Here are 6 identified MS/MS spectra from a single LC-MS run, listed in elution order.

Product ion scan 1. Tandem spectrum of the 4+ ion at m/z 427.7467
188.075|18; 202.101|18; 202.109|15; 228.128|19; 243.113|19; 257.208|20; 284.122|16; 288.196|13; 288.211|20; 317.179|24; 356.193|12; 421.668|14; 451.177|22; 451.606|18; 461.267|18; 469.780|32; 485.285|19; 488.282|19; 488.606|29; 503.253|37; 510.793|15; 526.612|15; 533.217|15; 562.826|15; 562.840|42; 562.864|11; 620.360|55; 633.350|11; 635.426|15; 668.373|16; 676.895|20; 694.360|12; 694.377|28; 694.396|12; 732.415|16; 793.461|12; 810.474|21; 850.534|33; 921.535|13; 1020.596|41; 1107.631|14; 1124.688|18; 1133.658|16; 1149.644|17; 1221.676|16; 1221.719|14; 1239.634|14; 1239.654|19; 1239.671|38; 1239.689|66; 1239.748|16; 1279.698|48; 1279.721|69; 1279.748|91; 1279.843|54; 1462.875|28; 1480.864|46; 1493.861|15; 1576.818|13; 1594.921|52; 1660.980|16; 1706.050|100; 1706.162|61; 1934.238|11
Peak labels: 1239.69 is y10, 620.36 is y10²⁺, 1480.86 is y12, 562.84 is y9²⁺, 1020.60 is y8-NH3, 469.78 is y7²⁺, 694.38 is y5-NH3, 810.47 is y6, 676.90 is y11²⁺, 1124.69 is y9, 461.27 is y7-NH3²⁺, 451.61 is y11³⁺, 732.42 is y12-NH3²⁺, 668.37 is y11-NH3²⁺, 1221.68 is y10-H2O, 1107.63 is y9-NH3, 921.54 is y7-NH3, 356.19 is b3, 793.46 is y6-NH3
Peptide candidates:
1) LNQIDSVKVWPRRP, probability 0.90

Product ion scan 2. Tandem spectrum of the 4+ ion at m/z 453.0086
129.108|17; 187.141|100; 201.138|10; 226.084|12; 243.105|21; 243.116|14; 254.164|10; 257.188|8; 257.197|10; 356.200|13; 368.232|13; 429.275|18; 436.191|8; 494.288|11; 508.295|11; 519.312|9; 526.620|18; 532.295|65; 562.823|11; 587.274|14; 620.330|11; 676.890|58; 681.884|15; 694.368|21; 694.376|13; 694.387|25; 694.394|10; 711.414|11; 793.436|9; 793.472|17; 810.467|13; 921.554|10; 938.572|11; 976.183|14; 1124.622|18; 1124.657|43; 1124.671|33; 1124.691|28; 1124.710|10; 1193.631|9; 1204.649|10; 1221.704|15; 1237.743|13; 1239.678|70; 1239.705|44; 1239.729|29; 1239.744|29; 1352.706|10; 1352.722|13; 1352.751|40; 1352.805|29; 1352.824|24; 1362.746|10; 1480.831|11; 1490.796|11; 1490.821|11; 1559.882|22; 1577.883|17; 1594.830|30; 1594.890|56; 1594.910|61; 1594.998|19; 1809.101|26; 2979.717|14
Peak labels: 187.14 is a2, 532.30 is y13³⁺, 676.89 is y11²⁺, 1594.89 is y13, 1239.71 is y10, 1124.67 is y9, 1352.81 is y11, 1577.88 is y13-NH3, 1221.70 is y10-H2O, 810.47 is y6, 356.20 is y5²⁺, 694.38 is y5-NH3, 508.30 is y4-NH3, 711.41 is y5, 938.57 is y7, 494.29 is y12³⁺, 1480.83 is y12, 921.55 is y7-NH3, 254.16 is y2-H2O, 793.44 is y6-NH3, 519.31 is y8²⁺
Peptide candidates:
1) TLNQIDSVKVWPRRP, probability 0.99

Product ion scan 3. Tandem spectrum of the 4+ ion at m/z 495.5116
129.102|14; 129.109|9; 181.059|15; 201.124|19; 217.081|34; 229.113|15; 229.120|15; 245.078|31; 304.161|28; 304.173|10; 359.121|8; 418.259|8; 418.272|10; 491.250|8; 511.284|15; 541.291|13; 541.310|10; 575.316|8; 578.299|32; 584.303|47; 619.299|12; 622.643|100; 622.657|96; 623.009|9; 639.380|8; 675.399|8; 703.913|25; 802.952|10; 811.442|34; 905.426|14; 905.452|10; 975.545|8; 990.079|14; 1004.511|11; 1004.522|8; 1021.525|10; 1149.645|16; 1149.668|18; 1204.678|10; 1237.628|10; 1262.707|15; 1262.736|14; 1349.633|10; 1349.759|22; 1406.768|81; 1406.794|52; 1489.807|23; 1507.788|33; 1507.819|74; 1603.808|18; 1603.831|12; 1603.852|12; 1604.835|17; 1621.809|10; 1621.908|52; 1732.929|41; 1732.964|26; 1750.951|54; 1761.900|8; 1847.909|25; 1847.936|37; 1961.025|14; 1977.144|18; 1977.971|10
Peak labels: 622.64 is y16³⁺, 1406.77 is y12, 1507.82 is y13, 584.30 is y15³⁺, 1732.93 is y15-H2O, 1847.94 is y16-H2O, 811.44 is y14²⁺, 217.08 is internal DE-CO, 245.08 is internal DE, 304.16 is y2, 1489.81 is y13-H2O, 1349.76 is y11, 201.12 is a2, 1604.84 is y14-NH3, 1149.65 is y9, 229.12 is b2, 511.28 is y8²⁺, 1262.74 is y10, 541.29 is y14³⁺, 1603.85 is y14-H2O, 619.30 is y5, 1004.51 is y8-NH3, 905.45 is y7-NH3, 1021.53 is y8, 575.32 is y9²⁺, 359.12 is internal DEN, 491.25 is prec-NH3⁴⁺
Peptide candidates:
1) IDENTGSIKVFRSLDRE, probability 0.99

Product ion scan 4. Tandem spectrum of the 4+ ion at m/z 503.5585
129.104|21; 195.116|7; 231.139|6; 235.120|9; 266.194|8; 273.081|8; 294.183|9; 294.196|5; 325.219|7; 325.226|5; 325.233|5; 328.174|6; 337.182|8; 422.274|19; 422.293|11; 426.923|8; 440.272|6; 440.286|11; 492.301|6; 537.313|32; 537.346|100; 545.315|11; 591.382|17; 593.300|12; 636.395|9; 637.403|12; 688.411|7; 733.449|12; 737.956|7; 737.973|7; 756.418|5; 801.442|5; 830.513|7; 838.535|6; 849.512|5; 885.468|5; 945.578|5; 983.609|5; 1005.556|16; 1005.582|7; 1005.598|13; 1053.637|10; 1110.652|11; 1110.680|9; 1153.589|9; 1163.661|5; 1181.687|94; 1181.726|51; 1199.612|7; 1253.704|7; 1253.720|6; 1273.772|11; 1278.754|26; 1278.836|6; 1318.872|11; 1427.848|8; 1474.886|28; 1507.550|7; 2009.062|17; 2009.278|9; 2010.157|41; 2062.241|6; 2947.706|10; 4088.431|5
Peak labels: 537.35 is y5, 1181.69 is b11, 1474.89 is b14, 1278.75 is b12, 422.27 is y4-H2O, 733.45 is y7, 637.40 is b6, 440.29 is y4, 1110.68 is b10, 294.18 is internal PPV, 426.92 is b12³⁺, 688.41 is b13²⁺, 737.96 is b14²⁺, 830.51 is y8, 492.30 is b14³⁺, 325.23 is y3-H2O, 945.58 is b9-H2O, 849.51 is y16-NH3²⁺
Peptide candidates:
1) APKQVIKPTFAPPVPPVKP, probability 0.90

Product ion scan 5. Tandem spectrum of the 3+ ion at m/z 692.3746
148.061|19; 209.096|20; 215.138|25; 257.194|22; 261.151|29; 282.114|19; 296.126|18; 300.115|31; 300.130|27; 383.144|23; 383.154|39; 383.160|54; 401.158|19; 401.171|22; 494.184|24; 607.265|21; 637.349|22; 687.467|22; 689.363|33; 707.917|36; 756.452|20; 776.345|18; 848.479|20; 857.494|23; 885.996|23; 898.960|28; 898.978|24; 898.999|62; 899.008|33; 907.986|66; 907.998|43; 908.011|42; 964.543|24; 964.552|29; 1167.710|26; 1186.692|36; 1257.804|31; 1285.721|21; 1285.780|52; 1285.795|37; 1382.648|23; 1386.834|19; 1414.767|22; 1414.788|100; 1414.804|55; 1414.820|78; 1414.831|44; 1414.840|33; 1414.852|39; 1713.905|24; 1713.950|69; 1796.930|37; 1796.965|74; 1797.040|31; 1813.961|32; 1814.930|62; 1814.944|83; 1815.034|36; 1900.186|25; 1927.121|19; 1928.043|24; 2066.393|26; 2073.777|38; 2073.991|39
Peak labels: 1814.94 is b17, 1414.82 is b13, 1796.97 is b17-H2O, 907.99 is b17²⁺, 1285.78 is b12, 707.92 is b13²⁺, 1186.69 is b11, 1928.04 is b18, 964.54 is b18²⁺, 898.98 is b17-H2O²⁺, 1713.91 is b16, 401.17 is internal PSDT, 756.45 is b14²⁺, 1386.83 is a13, 148.06 is y1
Peptide candidates:
1) KTLTGKTITLEVEPSDTIE, probability 0.90

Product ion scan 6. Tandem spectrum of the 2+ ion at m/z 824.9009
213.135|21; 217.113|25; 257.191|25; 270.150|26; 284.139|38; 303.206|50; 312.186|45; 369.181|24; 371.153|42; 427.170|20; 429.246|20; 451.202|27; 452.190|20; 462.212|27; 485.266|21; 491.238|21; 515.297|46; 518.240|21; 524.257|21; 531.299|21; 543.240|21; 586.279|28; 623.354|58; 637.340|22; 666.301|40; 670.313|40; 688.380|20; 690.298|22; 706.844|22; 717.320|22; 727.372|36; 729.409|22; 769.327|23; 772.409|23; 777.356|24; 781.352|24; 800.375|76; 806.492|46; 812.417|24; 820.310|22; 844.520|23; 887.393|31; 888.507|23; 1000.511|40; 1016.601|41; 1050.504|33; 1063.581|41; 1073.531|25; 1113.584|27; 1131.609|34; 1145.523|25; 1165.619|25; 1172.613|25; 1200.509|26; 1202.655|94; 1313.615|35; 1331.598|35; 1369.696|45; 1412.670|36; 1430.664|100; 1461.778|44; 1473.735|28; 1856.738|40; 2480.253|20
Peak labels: 1430.66 is b14, 800.38 is b8, 1000.51 is b10, 666.30 is b13²⁺, 1412.67 is b14-H2O, 1331.60 is b13, 887.39 is b9, 586.28 is b6, 706.84 is b14-H2O²⁺
Peptide candidates:
1) DKDGVADVSIEDSVIS, probability 0.90

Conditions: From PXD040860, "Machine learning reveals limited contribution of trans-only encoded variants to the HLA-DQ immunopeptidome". The sample comes from Homo sapiens. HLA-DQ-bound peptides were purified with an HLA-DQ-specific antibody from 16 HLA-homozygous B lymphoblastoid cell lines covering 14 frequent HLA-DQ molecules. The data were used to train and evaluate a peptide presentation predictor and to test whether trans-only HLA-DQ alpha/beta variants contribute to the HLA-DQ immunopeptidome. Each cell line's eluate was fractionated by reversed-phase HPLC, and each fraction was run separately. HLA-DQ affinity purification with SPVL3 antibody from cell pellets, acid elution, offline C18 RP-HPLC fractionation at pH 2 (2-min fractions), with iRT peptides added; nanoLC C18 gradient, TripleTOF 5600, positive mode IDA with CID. The sample: run type: fraction series; strain: IHW09052; material: HLA-homozygous B lymphoblastoid cells; medium: RPMI with 15% fetal bovine serum and sodium pyruvate; extract: HLA-DQ-bound peptides (SPVL3 antibody affinity eluate); fraction: RP-HPLC fraction 21. Digestion protocol: none (no protease). The mass spectrometer used for acquisition was TripleTOF 5600.